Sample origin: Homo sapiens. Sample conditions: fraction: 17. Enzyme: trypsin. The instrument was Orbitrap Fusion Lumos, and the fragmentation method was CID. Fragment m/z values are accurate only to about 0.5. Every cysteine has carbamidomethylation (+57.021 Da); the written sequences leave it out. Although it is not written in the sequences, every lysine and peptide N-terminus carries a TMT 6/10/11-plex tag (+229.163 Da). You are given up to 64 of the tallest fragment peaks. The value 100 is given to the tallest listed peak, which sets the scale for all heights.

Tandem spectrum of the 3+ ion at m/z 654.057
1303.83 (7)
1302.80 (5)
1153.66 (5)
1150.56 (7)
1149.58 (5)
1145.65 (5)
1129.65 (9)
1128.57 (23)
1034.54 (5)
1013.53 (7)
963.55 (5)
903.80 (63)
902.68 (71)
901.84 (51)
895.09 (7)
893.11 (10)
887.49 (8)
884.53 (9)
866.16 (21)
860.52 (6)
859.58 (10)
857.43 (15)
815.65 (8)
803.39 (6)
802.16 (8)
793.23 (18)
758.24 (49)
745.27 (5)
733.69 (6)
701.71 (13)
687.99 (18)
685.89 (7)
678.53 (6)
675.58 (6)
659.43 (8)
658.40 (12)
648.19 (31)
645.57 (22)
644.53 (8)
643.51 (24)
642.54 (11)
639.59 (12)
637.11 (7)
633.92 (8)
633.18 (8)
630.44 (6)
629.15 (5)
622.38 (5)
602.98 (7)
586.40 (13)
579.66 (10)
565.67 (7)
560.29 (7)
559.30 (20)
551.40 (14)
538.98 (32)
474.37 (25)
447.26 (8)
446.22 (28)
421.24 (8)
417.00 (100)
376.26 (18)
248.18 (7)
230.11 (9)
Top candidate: TDLVPEEDVKK
Probability: 99%
Not ruled out: n/a
Molecular formula: C79[13C]12H153N16[15N]3O27; Intensity explained: 43%; Order not fixed by the main ion series: P5-E6, V9-K10
Peak identities: 417.00: y3^2+ | 758.24: y9^2+ | 538.98: y5^2+ | 648.19: precursor-H2O^3+ | 446.22: b2 | 474.37: y4^2+ | 1128.57: b8 | 559.30: b3 | 376.26: y1 | 793.23: b10^2+ | 701.71: y8^2+ | 658.40: b4 | 1129.65: b8 iso1 | 884.53: b6 | 815.65: y10^2+ | 447.26: b2 iso1 | 1013.53: b7 | 560.29: b3 iso1 | 1302.80: y7